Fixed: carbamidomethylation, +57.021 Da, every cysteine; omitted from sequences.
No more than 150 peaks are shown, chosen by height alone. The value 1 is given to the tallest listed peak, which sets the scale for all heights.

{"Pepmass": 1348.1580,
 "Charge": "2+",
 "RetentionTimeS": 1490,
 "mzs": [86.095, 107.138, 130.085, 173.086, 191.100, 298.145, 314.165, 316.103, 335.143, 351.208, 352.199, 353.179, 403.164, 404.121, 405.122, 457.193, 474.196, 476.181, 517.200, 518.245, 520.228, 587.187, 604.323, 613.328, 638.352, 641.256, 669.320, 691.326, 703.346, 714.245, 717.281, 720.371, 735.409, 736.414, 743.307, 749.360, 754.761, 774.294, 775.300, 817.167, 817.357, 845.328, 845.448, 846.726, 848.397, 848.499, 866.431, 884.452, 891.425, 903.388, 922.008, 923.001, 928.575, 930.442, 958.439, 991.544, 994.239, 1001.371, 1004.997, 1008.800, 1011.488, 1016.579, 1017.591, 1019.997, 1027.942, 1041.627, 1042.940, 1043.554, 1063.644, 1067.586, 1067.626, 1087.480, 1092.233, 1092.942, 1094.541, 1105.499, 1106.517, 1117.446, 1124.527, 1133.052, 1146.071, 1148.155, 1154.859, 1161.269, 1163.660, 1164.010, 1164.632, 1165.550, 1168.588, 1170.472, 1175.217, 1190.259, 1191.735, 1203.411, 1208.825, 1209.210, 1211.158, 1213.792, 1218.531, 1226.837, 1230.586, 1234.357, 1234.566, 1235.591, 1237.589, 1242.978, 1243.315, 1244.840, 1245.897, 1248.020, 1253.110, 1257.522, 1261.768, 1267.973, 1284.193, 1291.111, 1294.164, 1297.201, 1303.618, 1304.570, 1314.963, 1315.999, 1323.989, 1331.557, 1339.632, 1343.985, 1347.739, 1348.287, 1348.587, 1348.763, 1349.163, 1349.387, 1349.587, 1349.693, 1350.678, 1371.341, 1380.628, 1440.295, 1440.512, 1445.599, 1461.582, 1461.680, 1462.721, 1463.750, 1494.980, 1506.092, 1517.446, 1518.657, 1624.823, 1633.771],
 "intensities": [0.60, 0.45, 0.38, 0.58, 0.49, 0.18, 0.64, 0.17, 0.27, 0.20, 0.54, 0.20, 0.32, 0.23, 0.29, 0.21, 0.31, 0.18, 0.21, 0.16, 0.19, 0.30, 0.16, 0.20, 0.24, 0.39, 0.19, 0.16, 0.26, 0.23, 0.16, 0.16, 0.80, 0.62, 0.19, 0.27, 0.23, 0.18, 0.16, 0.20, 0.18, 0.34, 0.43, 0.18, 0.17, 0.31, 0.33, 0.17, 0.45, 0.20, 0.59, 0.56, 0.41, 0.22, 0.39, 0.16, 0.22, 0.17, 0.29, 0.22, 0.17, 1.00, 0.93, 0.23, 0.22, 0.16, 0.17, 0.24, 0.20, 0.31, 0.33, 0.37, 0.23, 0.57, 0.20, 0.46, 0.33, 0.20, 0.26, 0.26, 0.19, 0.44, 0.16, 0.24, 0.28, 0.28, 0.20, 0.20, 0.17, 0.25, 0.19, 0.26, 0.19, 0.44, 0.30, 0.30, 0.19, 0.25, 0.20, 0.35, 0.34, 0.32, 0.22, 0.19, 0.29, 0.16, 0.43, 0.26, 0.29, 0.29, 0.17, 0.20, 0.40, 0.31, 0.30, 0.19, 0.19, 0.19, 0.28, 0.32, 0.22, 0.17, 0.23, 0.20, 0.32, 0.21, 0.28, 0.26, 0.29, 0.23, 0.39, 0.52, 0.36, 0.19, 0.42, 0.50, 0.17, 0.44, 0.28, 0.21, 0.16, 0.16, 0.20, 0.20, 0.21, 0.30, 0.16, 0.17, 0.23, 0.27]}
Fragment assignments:
| m/z | ion |
|---|---|
| 86.095 | imm L/I |
| 130.085 | y1-NH3 |
| 351.208 | y3 |
| 404.121 | b3 |
| 517.200 | b4 |
| 638.352 | y6 |
| 717.281 | b6 |
| 735.409 | y7 |
| 736.414 | y7 iso1 |
| 848.499 | y8 |
| 930.442 | a9 |
| 958.439 | b9 |
| 1016.579 | y10 |
| 1017.591 | y10 iso1 |
| 1087.480 | b10-H2O |
| 1105.499 | b10 |
| 1163.660 | y11 |
| 1331.557 | b12-NH3 |
| 1339.632 | prec-NH3++ |
ID: DQCLEAGALFQDPSFPALPSSLGFK (90%)
Error: +0.6 ppm
Cleavages seen: 11 of 24
Order not fixed by the main ion series: D1-C3, E5-A6, G7-L9, Q11-S14, P16-A17, S20-L22, G23-K25

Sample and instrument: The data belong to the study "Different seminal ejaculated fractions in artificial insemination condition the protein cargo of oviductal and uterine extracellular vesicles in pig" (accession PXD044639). The sample was obtained from Sus scrofa domesticus. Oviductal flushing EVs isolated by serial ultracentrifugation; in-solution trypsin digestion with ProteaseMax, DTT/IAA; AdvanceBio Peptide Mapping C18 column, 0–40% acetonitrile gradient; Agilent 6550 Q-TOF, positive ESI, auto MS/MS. Sample details: strain: Large White x Landrace crossbred sows; time: day 6 after onset of estrus or insemination; method: Agilent 6550 Q-TOF, reversed-phase C18, positive ESI, auto MS/MS. Digestion enzyme: trypsin. Fragmentation was carried out by CID.